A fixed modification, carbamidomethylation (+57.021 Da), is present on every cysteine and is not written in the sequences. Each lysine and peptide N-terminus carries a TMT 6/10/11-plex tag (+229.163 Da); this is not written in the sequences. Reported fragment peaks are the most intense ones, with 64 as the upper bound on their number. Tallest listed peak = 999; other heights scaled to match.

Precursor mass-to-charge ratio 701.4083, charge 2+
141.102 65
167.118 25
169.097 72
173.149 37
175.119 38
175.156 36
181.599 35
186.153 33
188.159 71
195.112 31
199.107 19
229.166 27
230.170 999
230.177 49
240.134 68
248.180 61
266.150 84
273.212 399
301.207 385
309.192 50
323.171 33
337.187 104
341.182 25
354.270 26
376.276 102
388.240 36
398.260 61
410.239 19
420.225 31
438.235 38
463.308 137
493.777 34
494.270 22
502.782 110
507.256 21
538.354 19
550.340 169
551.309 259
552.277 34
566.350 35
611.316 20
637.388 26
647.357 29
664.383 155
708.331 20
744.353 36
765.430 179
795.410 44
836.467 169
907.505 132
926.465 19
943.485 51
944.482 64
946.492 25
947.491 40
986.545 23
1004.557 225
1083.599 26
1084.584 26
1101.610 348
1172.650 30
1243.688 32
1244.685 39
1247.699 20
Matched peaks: 230.170 whole tag; 273.212 a1; 301.207 b1; 1101.610 y9; 551.309 y9(2+); 1004.557 y8; 765.430 y5; 836.467 y6; 550.340 y3; 664.383 y4; 463.308 y2; 907.505 y7; 502.782 y8(2+); 337.187 int. PPAA; 376.276 y1; 266.150 int. PPA; 169.097 int. PA; 240.134 int. PAA; 141.102 int. PA-CO; 398.260 b2; 438.235 int. PPAAT; 566.350 b4; 552.277 int. PPAATN; 493.777 y8-H2O(2+); 195.112 int. PP; 647.357 y4-NH3; 1084.584 y9-NH3; 637.388 b5; 1083.599 y9-H2O; 167.118 int. PP-CO; 341.182 int. PAAT; 986.545 y8-H2O; 494.270 y8-NH3(2+); 538.354 a4
Candidates:
* APPAATNSSK (0.99)
Modifications: only the fixed ones | Formula: C55[13C]8H106N14[15N]2O19 | Error: -0.6 ppm | Cleavages seen: 9 of 9 | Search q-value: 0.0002 | Source protein: Nucleolar transcription factor 1 (Ubtf, P25977) | Protein positions: 550-559 | Organism: Rattus norvegicus | Measured neutral mass: 1400.802 Da | Residues the ladder does not order: none

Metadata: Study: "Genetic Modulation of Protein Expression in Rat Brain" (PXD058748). Origin (species): Rattus norvegicus. Recorded for this sample: material: whole brain. Protease used: trypsin. Instrument: Orbitrap Fusion (fragmentation by HCD).